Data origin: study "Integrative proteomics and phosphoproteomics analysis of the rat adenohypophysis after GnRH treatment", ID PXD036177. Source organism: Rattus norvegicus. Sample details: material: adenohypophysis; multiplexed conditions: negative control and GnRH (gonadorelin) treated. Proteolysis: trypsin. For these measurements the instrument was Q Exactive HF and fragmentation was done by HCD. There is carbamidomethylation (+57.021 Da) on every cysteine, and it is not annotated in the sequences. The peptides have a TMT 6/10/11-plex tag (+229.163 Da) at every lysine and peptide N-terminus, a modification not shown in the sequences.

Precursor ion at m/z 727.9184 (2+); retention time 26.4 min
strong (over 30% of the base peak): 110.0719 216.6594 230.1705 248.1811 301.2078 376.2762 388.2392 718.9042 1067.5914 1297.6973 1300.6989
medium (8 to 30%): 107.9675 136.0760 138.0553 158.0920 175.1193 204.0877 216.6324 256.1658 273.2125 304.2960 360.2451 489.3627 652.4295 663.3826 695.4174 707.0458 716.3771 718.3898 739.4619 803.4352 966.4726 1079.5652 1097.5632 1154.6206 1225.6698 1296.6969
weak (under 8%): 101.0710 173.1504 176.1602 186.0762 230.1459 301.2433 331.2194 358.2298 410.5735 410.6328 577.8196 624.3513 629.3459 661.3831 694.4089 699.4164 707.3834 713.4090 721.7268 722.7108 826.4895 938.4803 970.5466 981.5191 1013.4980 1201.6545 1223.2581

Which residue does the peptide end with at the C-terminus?
K, that is, lysine.

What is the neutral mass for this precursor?
Taking the proton mass 1.00728 off the m/z and then multiplying by 2 gives 1453.822 Da.

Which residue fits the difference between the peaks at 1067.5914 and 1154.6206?
The match is serine (S): gap 87.0292, residue mass 87.0320.

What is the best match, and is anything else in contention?
ASPGSSSYLK
Certainty: firm
Also possible: none close

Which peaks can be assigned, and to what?
136.0760 is imm. Y, 230.1705 is intact tag, 273.2125 is a1, 301.2078 is b1, 360.2451 is a2, 376.2762 is y1, 388.2392 is b2, 489.3627 is y2, 577.8196 is y9^2+, 629.3459 is b5, 652.4295 is y3, 716.3771 is b6, 718.9042 is prec-H2O^2+, 739.4619 is y4, 826.4895 is y5, 938.4803 is a8, 966.4726 is b8, 970.5466 is y7, 1067.5914 is y8, 1079.5652 is b9, 1154.6206 is y9